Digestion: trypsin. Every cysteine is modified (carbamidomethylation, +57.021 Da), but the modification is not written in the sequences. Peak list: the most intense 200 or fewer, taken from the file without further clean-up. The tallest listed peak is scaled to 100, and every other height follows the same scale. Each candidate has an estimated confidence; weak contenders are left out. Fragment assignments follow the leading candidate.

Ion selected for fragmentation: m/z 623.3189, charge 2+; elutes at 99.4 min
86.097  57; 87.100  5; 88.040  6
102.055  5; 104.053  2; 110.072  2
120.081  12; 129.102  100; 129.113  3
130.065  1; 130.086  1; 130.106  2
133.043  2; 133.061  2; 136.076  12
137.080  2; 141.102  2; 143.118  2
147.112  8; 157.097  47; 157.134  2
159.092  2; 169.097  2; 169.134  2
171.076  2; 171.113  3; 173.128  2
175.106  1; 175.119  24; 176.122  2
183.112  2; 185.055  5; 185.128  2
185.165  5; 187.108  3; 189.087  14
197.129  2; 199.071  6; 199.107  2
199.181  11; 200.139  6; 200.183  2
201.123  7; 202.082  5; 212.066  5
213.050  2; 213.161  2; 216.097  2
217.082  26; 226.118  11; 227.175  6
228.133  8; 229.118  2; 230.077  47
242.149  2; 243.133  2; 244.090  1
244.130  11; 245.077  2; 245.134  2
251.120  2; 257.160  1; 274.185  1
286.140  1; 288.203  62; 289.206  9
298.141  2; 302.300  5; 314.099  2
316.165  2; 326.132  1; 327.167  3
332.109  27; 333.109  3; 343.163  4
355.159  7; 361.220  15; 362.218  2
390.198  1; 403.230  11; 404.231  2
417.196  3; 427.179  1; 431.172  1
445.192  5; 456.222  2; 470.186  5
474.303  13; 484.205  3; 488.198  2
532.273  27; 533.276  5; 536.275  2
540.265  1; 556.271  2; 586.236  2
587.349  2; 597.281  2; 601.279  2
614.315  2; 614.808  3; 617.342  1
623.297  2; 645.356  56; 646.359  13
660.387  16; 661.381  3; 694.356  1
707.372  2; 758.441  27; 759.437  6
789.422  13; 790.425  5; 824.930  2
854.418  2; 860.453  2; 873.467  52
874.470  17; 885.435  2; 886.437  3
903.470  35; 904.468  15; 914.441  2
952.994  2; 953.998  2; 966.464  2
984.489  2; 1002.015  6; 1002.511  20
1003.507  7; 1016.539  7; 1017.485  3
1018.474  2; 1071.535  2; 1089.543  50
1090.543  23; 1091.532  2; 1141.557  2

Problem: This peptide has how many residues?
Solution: A total of 10 residues.

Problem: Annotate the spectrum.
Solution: {"175.119": "y1", "274.185": "y2", "361.220": "y3", "474.303": "y4", "660.387": "y5", "789.422": "y6", "903.470": "y7", "1016.539": "y8", "230.077": "b2", "343.163": "b3", "257.160": "y2-NH3", "886.437": "y7-NH3", "212.066": "b2-H2O", "213.050": "b2-NH3", "326.132": "b3-NH3", "88.040": "a1", "202.082": "a2", "614.315": "prec-H2O^2+", "614.808": "prec-NH3^2+", "86.097": "imm L/I", "102.055": "imm E", "129.113": "imm R", "159.092": "imm W", "87.100": "imm L/I 13C", "176.122": "y1 13C", "790.425": "y6 13C", "904.468": "y7 13C"}

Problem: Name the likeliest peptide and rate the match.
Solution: DNINEWLSVR - good, 90%